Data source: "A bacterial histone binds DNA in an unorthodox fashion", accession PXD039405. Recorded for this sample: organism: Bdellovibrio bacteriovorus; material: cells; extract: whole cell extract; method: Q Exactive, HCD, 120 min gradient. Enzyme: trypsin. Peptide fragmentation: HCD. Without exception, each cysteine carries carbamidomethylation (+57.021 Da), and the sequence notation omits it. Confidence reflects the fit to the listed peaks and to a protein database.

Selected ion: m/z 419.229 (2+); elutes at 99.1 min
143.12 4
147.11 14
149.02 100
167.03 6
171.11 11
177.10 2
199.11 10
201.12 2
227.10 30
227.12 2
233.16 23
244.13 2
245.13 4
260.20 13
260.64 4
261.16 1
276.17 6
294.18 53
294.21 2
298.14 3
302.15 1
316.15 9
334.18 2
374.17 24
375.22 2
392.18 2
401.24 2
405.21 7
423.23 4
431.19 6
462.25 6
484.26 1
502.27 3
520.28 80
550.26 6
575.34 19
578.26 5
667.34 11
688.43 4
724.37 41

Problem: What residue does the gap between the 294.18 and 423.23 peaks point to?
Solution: That is a gap of 129.05, so it matches glutamate (E) (residue mass 129.04).

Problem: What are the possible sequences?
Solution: IGFPEFK
Confidence in the match: 0.99

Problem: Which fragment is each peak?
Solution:
* 143.12 = a2
* 147.11 = y1
* 171.11 = b2
* 199.11 = internal-PE-CO
* 227.10 = internal-PE
* 245.13 = internal-FP
* 260.64 = y4++
* 276.17 = y2-H2O
* 294.18 = y2
* 302.15 = internal-GFP
* 334.18 = y5++
* 374.17 = internal-FPE
* 405.21 = y3-H2O
* 423.23 = y3
* 431.19 = internal-GFPE
* 502.27 = y4-H2O
* 520.28 = y4
* 667.34 = y5
* 724.37 = y6

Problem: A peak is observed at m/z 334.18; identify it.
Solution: m/z 334.18: y5++, the last 5 residues (FPEFK), charge 2+.